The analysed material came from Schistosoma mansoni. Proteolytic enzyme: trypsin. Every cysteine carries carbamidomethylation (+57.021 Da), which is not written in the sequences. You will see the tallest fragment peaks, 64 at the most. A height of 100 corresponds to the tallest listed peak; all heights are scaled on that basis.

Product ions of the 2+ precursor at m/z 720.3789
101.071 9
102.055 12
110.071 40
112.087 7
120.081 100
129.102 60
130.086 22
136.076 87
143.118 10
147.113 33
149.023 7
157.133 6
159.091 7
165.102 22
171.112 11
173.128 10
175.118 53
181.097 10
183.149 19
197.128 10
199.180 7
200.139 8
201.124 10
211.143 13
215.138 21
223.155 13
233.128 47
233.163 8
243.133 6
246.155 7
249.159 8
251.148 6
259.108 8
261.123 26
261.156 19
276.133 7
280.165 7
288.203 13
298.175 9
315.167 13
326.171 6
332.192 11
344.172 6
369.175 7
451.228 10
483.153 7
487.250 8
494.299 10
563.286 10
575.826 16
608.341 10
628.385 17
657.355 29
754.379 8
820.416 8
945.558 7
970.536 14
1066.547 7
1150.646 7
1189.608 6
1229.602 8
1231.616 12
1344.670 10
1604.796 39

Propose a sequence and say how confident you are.
IPYSNASVYLANK (prob. 0.99)

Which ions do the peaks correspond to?
y1 at 147.113, y2 at 261.156, y3 at 332.192, y5 at 608.341, y10 at 1066.547, y11 at 1229.602, b2 at 211.143, y1-H2O at 129.102, y1-NH3 at 130.086, y3-NH3 at 315.167, a2 at 183.149, Imm-Y at 136.076

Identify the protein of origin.
H/ACA ribonucleoprotein complex subunit (A0A5K4FA87), residues 64 to 76.

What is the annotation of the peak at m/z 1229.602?
m/z 1229.602 = y11; the last 11 residues (YSNASVYLANK), charge 1+.

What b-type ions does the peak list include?
b2.